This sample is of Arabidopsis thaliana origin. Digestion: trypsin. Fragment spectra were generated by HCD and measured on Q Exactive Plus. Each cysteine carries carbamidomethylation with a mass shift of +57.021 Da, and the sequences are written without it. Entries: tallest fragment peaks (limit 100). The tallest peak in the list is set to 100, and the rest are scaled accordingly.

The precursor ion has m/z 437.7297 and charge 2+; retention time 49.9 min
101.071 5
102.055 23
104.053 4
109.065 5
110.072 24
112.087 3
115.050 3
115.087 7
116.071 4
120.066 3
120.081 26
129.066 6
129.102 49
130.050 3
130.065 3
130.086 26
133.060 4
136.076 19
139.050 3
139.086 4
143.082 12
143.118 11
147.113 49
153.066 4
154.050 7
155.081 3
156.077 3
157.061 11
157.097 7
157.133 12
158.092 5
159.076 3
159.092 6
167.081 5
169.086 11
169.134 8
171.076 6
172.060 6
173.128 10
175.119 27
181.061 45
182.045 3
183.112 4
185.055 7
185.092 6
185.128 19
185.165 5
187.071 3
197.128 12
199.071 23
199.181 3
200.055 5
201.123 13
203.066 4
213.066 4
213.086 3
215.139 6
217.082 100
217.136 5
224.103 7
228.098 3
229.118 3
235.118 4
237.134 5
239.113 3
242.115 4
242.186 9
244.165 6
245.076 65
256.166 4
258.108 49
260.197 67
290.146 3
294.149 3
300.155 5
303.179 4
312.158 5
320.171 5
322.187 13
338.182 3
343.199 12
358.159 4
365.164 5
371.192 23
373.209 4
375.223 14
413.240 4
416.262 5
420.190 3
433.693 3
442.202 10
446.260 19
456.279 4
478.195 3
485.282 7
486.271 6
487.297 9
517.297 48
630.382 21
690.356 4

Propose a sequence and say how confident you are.
DEIAADLK, 0.99

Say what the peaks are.
147.113 (y1 +K); 260.197 (y2 +L); 375.223 (y3 +D); 446.260 (y4 +A); 517.297 (y5 +A); 630.382 (y6 +I); 245.076 (b2 +DE); 358.159 (b3 +I); 129.102 (y1-H2O); 130.086 (y1-NH3); 242.186 (y2-H2O); 217.082 (a2); 256.166 (internal-IAA); 258.108 (internal-AAD); 300.155 (internal-ADL); 371.192 (internal-IAAD); 102.055 (immonium E)

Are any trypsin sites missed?
None were missed.

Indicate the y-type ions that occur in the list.
y1, y2, y3, y4, y5 and y6.

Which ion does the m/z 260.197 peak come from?
That's y2 at m/z 260.197, in other words the last 2 residues (LK), charge 1+.